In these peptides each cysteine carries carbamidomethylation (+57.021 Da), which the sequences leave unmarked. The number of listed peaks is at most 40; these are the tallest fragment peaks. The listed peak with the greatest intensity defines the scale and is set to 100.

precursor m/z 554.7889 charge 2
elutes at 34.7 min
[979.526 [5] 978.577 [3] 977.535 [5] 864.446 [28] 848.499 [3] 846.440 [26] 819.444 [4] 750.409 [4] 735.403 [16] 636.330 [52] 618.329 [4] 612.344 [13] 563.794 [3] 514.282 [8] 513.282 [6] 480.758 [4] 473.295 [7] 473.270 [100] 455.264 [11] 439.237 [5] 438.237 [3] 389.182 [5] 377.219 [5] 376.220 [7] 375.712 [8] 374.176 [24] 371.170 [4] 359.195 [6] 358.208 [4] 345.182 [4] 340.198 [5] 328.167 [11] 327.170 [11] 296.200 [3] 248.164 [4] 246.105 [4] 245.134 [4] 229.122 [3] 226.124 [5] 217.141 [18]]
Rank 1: MLT(fo)VYPQTK
Match probability: 90%
Calculated monoisotopic mass: 1107.5634 Da
Error: -0.2 ppm
Explained intensity: 74%
Bonds covered: 7 of 8
Precursor neutral mass: 1107.563 Da
Stretches of unproven order: T8-K9
Peaks accounted for: a2 at 217.14; b2 at 245.13; y2 at 248.16; int. PQT at 327.17; y3-H2O at 358.21; y3-NH3 at 359.20; b3 at 374.18; y3 at 376.22; int. YPQ at 389.18; y4-H2O at 455.26; y4 at 473.27; y8-NH3^2 at 480.76; y5-H2O at 618.33; y5 at 636.33; y6 at 735.40; y7-H2O at 846.44; y7 at 864.45; y8 at 977.54

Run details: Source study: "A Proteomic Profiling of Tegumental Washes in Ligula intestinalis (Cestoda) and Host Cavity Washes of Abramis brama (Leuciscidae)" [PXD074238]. Protease for the digest: trypsin. Instrument of acquisition: timsTOF Pro.